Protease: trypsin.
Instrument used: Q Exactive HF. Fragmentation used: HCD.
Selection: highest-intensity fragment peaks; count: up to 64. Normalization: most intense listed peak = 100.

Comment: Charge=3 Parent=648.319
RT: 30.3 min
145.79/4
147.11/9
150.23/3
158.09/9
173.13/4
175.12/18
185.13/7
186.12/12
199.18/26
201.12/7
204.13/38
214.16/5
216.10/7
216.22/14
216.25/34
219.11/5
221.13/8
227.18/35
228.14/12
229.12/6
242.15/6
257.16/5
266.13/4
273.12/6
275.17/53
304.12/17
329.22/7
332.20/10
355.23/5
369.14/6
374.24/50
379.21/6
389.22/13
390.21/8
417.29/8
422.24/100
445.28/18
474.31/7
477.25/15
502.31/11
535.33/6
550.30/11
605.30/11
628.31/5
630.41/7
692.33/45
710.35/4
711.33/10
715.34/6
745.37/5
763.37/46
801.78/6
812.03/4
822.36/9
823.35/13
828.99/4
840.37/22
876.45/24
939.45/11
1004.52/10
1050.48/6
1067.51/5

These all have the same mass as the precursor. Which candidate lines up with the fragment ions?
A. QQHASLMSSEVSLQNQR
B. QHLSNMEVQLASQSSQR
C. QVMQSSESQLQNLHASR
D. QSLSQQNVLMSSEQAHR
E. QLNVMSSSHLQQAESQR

B, QHLSNMEVQLASQSSQR.

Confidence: almost certain
Ions assigned:
m/z 175.12: y1 +R
m/z 390.21: y3 +SQ
m/z 477.25: y4 +S
m/z 605.30: y5 +Q
m/z 692.33: y6 +S
m/z 763.37: y7 +A
m/z 876.45: y8 +L
m/z 1004.52: y9 +Q
m/z 266.13: b2 +QH
m/z 379.21: b3 +L
m/z 711.33: b6 +SNM
m/z 840.37: b7 +E
m/z 939.45: b8 +V
m/z 1067.51: b9 +Q
m/z 158.09: y1-NH3
m/z 745.37: y7-H2O
m/z 822.36: b7-H2O
m/z 823.35: b7-NH3
m/z 1050.48: b9-NH3